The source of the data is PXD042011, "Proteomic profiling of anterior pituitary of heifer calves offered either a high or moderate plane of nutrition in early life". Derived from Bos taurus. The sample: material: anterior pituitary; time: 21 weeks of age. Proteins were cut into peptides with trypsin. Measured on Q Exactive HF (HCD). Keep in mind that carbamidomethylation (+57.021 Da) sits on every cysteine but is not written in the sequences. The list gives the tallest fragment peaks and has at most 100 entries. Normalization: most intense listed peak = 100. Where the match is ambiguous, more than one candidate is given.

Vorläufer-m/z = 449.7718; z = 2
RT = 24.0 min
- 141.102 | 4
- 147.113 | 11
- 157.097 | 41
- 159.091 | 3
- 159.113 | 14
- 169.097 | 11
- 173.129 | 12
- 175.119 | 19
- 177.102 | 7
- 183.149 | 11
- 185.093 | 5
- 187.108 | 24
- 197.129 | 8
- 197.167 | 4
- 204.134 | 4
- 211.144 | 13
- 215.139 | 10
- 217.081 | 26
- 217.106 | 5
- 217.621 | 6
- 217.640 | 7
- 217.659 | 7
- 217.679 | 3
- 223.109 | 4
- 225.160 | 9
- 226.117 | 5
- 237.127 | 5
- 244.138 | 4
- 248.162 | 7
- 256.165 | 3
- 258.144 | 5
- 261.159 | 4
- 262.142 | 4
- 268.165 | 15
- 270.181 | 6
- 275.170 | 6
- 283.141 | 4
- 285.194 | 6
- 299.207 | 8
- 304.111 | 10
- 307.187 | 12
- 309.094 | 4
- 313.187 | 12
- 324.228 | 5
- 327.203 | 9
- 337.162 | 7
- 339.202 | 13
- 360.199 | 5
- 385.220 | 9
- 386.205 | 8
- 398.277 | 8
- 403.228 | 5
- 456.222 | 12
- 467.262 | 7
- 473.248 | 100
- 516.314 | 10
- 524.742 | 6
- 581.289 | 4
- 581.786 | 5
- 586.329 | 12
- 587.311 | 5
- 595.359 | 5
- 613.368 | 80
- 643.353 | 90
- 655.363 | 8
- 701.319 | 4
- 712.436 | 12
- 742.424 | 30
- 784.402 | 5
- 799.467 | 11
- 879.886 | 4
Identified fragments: y1 at 147.113; y2 at 275.170; y3 at 403.228; y4 at 516.314; y5 at 613.368; y5++ at 307.187; y6 at 712.436; y7 at 799.467; b2 at 187.108; y2-NH3 at 258.144; y3-H2O at 385.220; y3-NH3 at 386.205; b2-H2O at 169.097; b3-H2O at 268.165; a2 at 159.113; int PLQ at 339.202; int PLQQ at 467.262
Top hit: VSVPLQQK [0.99]
Chemical formula: C40H71N11O12
Monoisotopic mass: 897.5284 Da
Error: +0.8 ppm
Protein: Secretogranin-2 (SCG2, P20616)
Position in protein: 84-91
Organism: Bos taurus
Neutral mass: 897.529 Da